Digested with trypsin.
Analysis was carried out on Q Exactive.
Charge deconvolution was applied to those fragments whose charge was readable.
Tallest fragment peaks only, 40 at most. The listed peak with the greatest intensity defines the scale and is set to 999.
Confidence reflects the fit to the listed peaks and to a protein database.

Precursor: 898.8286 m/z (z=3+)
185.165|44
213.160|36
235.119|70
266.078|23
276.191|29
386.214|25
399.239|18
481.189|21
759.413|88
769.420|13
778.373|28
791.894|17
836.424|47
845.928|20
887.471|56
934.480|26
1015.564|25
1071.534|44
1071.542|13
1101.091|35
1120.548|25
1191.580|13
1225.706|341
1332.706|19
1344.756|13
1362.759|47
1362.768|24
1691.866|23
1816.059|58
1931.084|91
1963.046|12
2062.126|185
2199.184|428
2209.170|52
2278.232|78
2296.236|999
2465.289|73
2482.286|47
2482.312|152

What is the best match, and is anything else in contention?
VLWPHMDIQVLHPLKQPYLPNR
Conf.: very high

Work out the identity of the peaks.
y3 (386.214), y6 (759.413), y7 (887.471), y8 (1015.564), y10 (1225.706), y11 (1362.768), y15 (1816.059), y16 (1931.084), y17 (2062.126), y18 (2199.184), y19 (2296.236), y20 (2482.312), b2 (213.160), b3 (399.239), b11 (1332.706), y19-H2O (2278.232), y20-NH3 (2465.289), a2 (185.165), int. PH (235.119), int. PHMD (481.189)

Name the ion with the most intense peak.
At m/z 2296.236 the ion is y19, which denotes the last 19 residues (PHMDIQVLHPLKQPYLPNR), charge 1+.

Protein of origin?
EGF-like domain-containing protein (NEMVEDRAFT_v1g60176, A7RXU8), residues 652 to 673.

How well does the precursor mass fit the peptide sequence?
The calculated m/z is 898.8282, so the error is +0.4 ppm.

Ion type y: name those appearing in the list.
y3, y6, y7, y8, y10, y11, y15, y16, y17, y18, y19 and y20.